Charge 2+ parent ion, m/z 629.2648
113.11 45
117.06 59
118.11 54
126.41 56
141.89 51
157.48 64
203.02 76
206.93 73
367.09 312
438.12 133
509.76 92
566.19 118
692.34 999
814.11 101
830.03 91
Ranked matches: {"SC(+47.98)QAQPTTM(+15.99)AR": "low, 40%"}
Peaks accounted for: [(692.34, "y6"), (367.09, "b3"), (438.12, "b4"), (566.19, "b5")]

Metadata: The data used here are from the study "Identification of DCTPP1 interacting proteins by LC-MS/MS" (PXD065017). Source organism: Homo sapiens. Experimental condition: strain: HTR-8/SVneo; material: cell lysate; treatment: anti-HA immunoprecipitation; extract: anti-HA immunoprecipitate, in-gel tryptic digest. Digest: trypsin. Recorded on Orbitrap Eclipse. Note that fragments of known charge are reported as if singly charged.